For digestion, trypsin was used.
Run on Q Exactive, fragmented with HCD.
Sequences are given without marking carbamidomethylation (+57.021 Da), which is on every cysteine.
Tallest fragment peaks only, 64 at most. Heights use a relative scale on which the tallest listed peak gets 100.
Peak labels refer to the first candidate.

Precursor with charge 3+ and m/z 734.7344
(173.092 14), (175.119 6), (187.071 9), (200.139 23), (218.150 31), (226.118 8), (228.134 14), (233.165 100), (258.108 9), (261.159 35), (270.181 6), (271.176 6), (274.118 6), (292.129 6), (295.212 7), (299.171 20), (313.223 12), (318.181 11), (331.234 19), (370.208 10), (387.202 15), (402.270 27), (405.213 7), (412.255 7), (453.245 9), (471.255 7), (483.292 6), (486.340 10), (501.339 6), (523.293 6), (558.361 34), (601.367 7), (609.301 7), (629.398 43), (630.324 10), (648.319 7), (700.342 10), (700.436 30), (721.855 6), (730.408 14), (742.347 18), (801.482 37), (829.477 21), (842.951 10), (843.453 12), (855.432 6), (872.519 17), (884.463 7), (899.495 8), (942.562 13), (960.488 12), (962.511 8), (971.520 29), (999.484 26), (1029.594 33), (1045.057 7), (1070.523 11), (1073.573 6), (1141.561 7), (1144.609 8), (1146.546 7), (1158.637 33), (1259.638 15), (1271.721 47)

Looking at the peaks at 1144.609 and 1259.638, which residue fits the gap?
Gap: 115.029 | Match: aspartate (D) | Residue mass: 115.027

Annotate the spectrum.
218.150 → y2
331.234 → y3
402.270 → y4
501.339 → y5
558.361 → y6
629.398 → y7
700.436 → y8
801.482 → y9
872.519 → y10
842.951 → y18^2
899.495 → y19^2
971.520 → y21^2
1045.057 → y22^2
261.159 → b2
318.181 → b3
405.213 → b4
960.488 → b9
1073.573 → b10
1144.609 → b11
1259.638 → b12
630.324 → b12^2
200.139 → y2-18
313.223 → y3-18
962.511 → y21-18^2
387.202 → b4-18
233.165 → a2
173.092 → int AT
187.071 → int AD
228.134 → int AGV
258.108 → int ADA
274.118 → int FGS-18
292.129 → int FGS
299.171 → int AAGV
843.453 → y18^2 13C

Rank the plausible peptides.
LFGSIGNRDIADAATAAGVAIAK
Probability: 99%

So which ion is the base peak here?
m/z 233.165: a2, the first 2 residues (LF), charge 1+, minus CO.